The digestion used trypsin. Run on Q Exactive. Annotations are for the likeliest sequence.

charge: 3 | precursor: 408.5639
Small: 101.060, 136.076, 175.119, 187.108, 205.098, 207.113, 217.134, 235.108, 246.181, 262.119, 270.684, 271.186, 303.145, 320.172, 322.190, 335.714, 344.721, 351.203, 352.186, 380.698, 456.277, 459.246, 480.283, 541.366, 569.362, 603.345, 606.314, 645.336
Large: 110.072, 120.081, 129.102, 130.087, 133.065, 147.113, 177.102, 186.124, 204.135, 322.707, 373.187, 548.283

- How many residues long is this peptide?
  Number of residues: 10.

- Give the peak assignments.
  y1 +K (147.113); y2 +V (246.181); y4 +SF (480.283); b2 +YR (320.172); b3 2+ +I (217.134); b4 +D (548.283); b5 +P (645.336); y1-H2O (129.102); y1-NH3 (130.087); b2-NH3 (303.145); imm(F) (120.081); imm(Y) (136.076)

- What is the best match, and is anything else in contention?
  YRIDPVSFVK (0.99)

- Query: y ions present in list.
  y1, y2 and y4.

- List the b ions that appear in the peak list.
  b2, b3, b4 and b5.

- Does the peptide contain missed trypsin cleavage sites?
  1, located after R2.